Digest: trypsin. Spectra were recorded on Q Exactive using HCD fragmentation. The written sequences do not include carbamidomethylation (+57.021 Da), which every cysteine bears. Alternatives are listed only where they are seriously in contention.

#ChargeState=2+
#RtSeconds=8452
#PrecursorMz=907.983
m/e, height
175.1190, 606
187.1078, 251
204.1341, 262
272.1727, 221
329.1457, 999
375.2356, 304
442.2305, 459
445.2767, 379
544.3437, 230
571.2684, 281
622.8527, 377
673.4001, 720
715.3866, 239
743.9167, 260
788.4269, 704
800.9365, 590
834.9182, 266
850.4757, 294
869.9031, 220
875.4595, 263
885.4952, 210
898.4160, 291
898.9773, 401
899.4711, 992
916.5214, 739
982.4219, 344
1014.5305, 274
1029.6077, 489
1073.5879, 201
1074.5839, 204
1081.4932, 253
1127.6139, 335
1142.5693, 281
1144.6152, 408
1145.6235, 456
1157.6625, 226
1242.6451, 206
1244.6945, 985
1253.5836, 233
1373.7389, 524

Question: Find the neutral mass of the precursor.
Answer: Subtract 1.00728 from the m/z and multiply the result by 2: 1813.951 Da.

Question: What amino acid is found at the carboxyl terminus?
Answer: Arginine, i.e. R.

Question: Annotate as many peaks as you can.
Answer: 175.1190 (y1 +R) | 375.2356 (y3 +TV) | 673.4001 (y6 +GQI) | 788.4269 (y7 +D) | 916.5214 (y8 +K) | 1029.6077 (y9 +L) | 1157.6625 (y10 +Q) | 1244.6945 (y11 +S) | 622.8527 (y11^2) | 1373.7389 (y12 +E) | 743.9167 (y13^2 +L) | 800.9365 (y14^2 +N) | 850.4757 (y15^2 +V) | 329.1457 (b3 +DVN) | 442.2305 (b4 +L) | 571.2684 (b5 +E) | 1142.5693 (b10) | 187.1078 (a2) | 898.9773 (precursor-H2O^2) | 899.4711 (precursor-NH3^2)

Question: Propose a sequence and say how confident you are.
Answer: DVNLESQLKDGQITVR, 99%
Likely interfering peptide: CTCM(ox)VAEESAIVLQGK, 2+, precursor 906.42. Ions: 204.1341 (y2) | 445.2767 (y4) | 544.3437 (y5) | 1073.5879 (y10) | 1144.6152 (y11)